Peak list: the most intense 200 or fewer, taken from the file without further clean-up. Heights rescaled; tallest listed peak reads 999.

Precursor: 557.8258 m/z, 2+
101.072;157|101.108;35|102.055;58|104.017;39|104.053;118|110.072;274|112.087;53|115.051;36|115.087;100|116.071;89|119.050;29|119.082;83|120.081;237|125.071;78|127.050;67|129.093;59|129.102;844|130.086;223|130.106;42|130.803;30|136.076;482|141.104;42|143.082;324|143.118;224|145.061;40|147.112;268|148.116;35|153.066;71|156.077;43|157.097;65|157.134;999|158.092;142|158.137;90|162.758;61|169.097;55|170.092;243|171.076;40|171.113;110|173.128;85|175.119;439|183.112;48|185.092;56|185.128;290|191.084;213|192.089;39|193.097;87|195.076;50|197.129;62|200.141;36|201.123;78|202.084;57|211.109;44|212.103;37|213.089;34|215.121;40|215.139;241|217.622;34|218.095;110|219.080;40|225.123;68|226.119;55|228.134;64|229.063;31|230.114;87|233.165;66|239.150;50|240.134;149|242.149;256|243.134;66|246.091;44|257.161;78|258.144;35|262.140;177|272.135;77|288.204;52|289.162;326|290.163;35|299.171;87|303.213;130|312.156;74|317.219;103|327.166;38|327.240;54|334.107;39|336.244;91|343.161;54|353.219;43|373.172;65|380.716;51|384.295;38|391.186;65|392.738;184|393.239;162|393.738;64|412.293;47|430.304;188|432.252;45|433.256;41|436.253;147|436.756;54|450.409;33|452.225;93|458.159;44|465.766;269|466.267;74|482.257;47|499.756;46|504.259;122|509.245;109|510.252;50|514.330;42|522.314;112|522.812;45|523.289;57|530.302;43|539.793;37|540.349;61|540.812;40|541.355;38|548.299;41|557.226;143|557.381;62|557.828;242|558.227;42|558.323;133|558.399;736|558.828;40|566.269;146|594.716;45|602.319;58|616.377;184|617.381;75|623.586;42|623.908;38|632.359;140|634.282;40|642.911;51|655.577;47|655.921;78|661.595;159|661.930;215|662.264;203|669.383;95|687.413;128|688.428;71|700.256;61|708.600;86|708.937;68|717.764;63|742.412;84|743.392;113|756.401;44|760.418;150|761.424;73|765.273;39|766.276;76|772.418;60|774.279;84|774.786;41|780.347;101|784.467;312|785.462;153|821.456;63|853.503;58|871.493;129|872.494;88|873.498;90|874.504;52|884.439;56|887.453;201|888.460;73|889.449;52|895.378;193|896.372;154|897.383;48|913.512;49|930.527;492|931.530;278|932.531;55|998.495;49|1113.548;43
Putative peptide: AIGLQKIEDK (confidence 0.99)
Modified residues: none
Molecular formula: C49H87N13O16
Monoisotopic mass: 1113.6394 Da
Mass error: -2.1 ppm
Cleavages seen: 9 of 9
From protein: Ribonuclease P protein subunit p38 (RPP38, P78345)
Location: 54-63
Protein's organism: Homo sapiens
Neutral mass: 1113.637 Da
Order not fixed by the main ion series: none
Ions assigned: 101.072 imm(Q), 101.108 imm(K), 102.055 imm(E), 129.102 y1-H2O, 130.086 y1-NH3, 130.106 y1-H2O iso1, 147.112 y1, 148.116 y1 iso1, 157.134 a2, 158.137 a2 iso1, 185.128 b2, 242.149 b3, 262.140 y2, 299.171 internal GLQ, 373.172 y3-H2O, 380.716 y6²⁺, 391.186 y3, 465.766 y8²⁺, 466.267 y8²⁺ iso1, 504.259 y4, 522.314 y9²⁺, 522.812 y9²⁺ iso1, 557.828 parent²⁺, 632.359 y5, 742.412 y6-H2O, 743.392 y6-NH3, 760.418 y6, 761.424 y6 iso1, 853.503 b8, 873.498 y7, 874.504 y7 iso1, 913.512 y8-NH3, 930.527 y8, 931.530 y8 iso1, 932.531 y8 iso2

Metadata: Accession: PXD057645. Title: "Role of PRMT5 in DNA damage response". The specimen is from Homo sapiens. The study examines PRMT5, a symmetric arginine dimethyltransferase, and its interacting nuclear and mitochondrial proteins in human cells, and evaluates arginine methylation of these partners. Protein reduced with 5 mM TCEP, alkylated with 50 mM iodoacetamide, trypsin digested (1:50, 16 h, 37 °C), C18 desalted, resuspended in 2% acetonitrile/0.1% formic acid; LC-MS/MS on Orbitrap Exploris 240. Proteolysis: trypsin. Fragment spectra were generated by HCD and measured on Orbitrap Exploris 240.